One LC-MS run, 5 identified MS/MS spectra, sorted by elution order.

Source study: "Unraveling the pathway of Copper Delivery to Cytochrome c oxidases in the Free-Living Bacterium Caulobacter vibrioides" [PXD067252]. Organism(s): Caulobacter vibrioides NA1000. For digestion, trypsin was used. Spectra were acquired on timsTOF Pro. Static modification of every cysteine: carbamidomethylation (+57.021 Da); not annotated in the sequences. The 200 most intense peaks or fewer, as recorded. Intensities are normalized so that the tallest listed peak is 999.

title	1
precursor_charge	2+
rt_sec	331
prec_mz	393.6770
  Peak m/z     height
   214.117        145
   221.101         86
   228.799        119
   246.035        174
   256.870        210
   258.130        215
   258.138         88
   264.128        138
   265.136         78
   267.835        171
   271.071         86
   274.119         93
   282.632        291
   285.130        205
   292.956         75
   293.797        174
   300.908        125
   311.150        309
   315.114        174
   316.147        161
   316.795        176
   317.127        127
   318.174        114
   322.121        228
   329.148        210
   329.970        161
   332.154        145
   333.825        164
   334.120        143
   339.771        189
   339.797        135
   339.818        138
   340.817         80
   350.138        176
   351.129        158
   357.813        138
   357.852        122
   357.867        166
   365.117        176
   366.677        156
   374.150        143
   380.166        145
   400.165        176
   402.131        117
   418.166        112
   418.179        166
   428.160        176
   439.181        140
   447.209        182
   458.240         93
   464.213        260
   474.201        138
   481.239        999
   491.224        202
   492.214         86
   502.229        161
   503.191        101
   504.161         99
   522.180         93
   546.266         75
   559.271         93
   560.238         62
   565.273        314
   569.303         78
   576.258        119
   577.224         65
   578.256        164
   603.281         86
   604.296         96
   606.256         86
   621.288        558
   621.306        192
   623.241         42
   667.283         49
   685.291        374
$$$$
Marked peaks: 318.174 y3; 481.239 y4; 685.291 y6; 464.213 y4-NH3
Top candidate: TGM[+15.9949]YNGK, probability 90%
Calculated monoisotopic mass: 785.3378 Da; Cleavages seen: 3 of 6; Protein match: Large ribosomal subunit protein bL32 (rpmF, B8GW65); Observed mass: 785.339 Da; Order not shown by the fragments: G2-M3, N5-K7

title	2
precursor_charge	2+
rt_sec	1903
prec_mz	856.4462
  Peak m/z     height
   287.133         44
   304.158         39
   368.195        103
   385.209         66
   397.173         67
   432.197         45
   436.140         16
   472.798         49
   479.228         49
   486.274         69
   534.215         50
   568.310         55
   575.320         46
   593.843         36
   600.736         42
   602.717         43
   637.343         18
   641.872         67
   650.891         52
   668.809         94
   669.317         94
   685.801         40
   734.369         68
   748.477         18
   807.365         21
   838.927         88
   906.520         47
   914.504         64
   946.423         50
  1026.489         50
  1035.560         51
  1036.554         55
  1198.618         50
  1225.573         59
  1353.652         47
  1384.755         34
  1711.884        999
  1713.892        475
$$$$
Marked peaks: 906.520 y7; 1035.560 y8; 1198.618 y9; 1225.573 b11; 1353.652 b12; 668.809 b12-NH3 2+; 1711.884 parent; 669.317 b12-NH3 2+ 13C
Top candidate: GAAQSVYEKYQQLAR, probability 90%
Calculated monoisotopic mass: 1710.8689 Da; Cleavages seen: 5 of 14; Protein match: DUF4167 domain-containing protein (CCNA_00920, A0A0H3C6N5); Observed mass: 1710.878 Da; Order not shown by the fragments: G1-V6, K9-Q11, L13-R15

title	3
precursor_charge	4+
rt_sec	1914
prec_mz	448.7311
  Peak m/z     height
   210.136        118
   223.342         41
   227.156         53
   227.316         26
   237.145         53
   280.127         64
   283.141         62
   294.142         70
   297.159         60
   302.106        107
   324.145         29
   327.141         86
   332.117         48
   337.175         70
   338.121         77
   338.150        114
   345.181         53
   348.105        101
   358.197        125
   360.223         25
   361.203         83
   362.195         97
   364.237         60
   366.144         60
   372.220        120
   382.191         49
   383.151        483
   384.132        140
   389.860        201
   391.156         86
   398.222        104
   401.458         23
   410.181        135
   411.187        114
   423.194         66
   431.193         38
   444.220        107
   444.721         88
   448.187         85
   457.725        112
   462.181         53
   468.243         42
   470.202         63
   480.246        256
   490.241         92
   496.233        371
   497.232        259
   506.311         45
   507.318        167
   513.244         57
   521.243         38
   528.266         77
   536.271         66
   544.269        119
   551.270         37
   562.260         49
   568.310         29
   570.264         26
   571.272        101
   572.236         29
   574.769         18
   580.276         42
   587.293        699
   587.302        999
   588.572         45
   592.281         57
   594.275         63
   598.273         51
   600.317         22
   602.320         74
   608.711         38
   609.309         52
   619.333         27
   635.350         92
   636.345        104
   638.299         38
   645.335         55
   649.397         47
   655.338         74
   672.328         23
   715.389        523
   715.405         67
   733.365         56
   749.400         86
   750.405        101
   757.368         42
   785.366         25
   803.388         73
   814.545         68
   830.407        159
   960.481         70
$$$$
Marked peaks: 361.203 y2; 490.241 y3; 587.293 y4; 715.389 y5; 358.197 y5 2+; 830.407 y6; 444.220 y7 2+; 383.151 b3; 496.233 b4; 609.309 b5; 570.264 y4-NH3; 592.281 b5-NH3; 345.181 b6-NH3 2+; 364.237 int. HLL; 382.191 int. MHL; 444.721 y7 2+ 13C; 497.232 b4 13C
Top candidate: NMHLLPQAGDKPEWR, probability 99%
Calculated monoisotopic mass: 1790.8886 Da; Cleavages seen: 9 of 14; Protein match: Cyclohexanone monooxygenase (CCNA_01410, A0A0H3C9A6); Observed mass: 1790.895 Da; Order not shown by the fragments: N1-H3, P6-A8, W14-R15

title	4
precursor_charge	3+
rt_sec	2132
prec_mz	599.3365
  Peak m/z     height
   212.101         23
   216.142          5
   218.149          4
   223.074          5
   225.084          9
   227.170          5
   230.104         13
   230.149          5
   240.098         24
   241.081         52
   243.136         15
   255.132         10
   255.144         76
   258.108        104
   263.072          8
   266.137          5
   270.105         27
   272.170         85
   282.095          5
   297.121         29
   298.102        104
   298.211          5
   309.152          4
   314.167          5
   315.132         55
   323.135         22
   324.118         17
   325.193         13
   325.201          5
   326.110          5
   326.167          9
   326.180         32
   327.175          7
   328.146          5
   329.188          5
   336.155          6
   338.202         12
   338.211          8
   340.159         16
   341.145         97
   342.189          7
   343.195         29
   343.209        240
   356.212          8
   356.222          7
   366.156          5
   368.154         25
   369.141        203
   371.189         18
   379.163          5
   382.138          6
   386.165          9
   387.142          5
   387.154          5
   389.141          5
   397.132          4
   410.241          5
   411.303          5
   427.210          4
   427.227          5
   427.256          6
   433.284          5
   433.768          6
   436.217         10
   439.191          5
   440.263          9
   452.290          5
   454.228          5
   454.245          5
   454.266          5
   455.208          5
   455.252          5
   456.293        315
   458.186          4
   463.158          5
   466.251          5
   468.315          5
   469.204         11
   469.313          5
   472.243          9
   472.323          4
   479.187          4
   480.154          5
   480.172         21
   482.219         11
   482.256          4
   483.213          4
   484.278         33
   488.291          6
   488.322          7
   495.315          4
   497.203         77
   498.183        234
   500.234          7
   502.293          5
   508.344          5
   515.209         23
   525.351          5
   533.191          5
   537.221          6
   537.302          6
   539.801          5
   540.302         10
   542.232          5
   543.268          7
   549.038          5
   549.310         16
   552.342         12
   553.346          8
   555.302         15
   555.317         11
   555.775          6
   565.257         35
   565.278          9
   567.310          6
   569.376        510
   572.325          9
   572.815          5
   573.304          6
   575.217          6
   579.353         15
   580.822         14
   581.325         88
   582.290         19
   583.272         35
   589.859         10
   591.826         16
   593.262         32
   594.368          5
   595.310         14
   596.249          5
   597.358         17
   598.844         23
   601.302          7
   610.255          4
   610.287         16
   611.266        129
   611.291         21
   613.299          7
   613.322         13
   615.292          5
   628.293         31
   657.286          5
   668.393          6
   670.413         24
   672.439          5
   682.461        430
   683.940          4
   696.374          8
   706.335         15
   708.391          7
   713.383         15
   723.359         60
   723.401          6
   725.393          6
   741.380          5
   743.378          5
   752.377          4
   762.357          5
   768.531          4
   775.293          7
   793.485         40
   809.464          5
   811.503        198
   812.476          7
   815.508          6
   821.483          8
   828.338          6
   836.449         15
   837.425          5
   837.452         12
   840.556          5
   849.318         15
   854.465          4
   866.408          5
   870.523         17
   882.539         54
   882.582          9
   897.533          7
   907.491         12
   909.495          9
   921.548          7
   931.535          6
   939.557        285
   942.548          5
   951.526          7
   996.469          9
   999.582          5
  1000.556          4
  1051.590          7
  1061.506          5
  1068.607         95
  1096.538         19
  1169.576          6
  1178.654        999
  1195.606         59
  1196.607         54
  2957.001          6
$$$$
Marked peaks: 942.548 y8; 258.108 b2; 315.132 b3; 386.165 b4; 515.209 b5; 628.293 b6; 741.380 b7; 854.465 b8; 1178.654 b11; 427.256 y7-H2O 2+; 240.098 b2-H2O; 241.081 b2-NH3; 297.121 b3-H2O; 298.102 b3-NH3; 368.154 b4-H2O; 369.141 b4-NH3; 497.203 b5-H2O; 498.183 b5-NH3; 610.287 b6-H2O; 611.266 b6-NH3; 723.359 b7-H2O; 836.449 b8-H2O; 837.425 b8-NH3; 907.491 b9-H2O; 580.822 b11-H2O 2+; 713.383 a7; 230.149 int. TK; 298.211 int. LLA; 387.154 int. EGAE; 837.452 b8-H2O 13C
Top candidate: QEGAELLLAPRVDTKR, probability 90%
Calculated monoisotopic mass: 1794.9952 Da; Cleavages seen: 8 of 15; Protein match: Large ribosomal subunit protein uL6 (rplF, B8H4E9); Observed mass: 1794.988 Da; Order not shown by the fragments: Q1-E2, A9-R11, V12-R16

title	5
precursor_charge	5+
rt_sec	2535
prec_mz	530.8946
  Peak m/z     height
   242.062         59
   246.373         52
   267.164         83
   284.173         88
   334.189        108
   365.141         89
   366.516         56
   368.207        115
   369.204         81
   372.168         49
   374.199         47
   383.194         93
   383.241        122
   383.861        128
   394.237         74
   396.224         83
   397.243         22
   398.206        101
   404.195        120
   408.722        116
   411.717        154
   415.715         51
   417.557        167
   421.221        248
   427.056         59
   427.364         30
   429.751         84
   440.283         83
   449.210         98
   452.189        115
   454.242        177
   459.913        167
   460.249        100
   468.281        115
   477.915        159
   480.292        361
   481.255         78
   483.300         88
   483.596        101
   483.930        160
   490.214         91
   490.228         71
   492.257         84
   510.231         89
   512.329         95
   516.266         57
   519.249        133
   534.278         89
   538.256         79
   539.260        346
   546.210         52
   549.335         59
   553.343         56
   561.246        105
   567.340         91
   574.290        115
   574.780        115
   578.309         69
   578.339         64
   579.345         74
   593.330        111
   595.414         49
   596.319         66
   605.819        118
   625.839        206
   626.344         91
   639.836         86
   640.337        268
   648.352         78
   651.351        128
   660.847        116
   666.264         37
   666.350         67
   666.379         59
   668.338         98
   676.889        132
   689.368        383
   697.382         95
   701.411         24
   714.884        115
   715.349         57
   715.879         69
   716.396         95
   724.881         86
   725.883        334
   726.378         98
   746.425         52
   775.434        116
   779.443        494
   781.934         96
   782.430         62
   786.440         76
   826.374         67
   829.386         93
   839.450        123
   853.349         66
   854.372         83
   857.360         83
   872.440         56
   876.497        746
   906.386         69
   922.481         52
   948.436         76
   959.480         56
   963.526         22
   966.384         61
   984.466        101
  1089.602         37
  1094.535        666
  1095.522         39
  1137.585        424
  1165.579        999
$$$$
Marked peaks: 284.173 y2; 383.241 y3; 480.292 y4; 666.350 y6; 779.443 y7; 876.497 y8; 1089.602 y10; 1094.535 b10; 1165.579 b11; 639.836 b12 2+; 689.368 b13 2+; 459.913 b13 3+; 724.881 b14 2+; 483.596 b14 3+; 648.352 y6-H2O; 429.751 y8-H2O 2+; 593.330 y11-NH3 2+; 397.243 b4-NH3; 539.260 b10-NH3 2+; 574.290 b11-H2O 2+; 574.780 b11-NH3 2+; 1137.585 a11; 334.189 int. PVH; 372.168 int. AYH; 383.194 int. ADPV; 460.249 b13 3+ 13C; 483.930 b14 3+ 13C
Top candidate: KLTAYHEGGHAIVALNVPLADPVHK, probability 90%
Calculated monoisotopic mass: 2649.4391 Da; Cleavages seen: 12 of 24; Protein match: ATP-dependent zinc metalloprotease FtsH (ftsH, B8H444); Observed mass: 2649.437 Da; Order not shown by the fragments: K1-H10, N16-V17, A20-D21, H24-K25